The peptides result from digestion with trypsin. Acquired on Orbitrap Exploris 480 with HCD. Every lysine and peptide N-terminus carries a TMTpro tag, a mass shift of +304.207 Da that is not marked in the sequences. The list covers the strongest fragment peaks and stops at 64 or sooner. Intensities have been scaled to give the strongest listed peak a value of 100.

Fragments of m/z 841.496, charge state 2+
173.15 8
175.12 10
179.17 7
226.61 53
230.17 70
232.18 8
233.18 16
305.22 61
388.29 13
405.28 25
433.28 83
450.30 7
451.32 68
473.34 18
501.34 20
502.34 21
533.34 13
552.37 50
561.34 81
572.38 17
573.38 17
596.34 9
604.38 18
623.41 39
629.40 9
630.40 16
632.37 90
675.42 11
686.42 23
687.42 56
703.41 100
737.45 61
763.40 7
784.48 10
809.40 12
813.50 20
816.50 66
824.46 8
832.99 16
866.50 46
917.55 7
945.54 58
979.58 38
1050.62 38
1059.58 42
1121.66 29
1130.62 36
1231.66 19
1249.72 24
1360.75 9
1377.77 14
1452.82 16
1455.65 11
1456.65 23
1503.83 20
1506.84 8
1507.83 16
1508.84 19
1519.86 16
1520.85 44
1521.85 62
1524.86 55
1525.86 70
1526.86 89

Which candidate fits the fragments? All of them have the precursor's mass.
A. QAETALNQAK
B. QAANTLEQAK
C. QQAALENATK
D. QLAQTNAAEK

C, that is, QQAALENATK. Matched b and y ions stand at 4 for A, 4 for B, 18 for C and 4 for D.

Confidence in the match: 99%
Fragment matches:
451.32,y1 +K
552.37,y2 +T
623.41,y3 +A
737.45,y4 +N
866.50,y5 +E
979.58,y6 +L
1050.62,y7 +A
1121.66,y8 +A
1249.72,y9 +Q
433.28,b1 +Q
561.34,b2 +Q
632.37,b3 +A
703.41,b4 +A
816.50,b5 +L
945.54,b6 +E
1059.58,b7 +N
1130.62,b8 +A
1231.66,b9 +T
405.28,a1
533.34,a2
604.38,a3
675.42,a4
917.55,a6
832.99,prec-NH3++
305.22,whole tag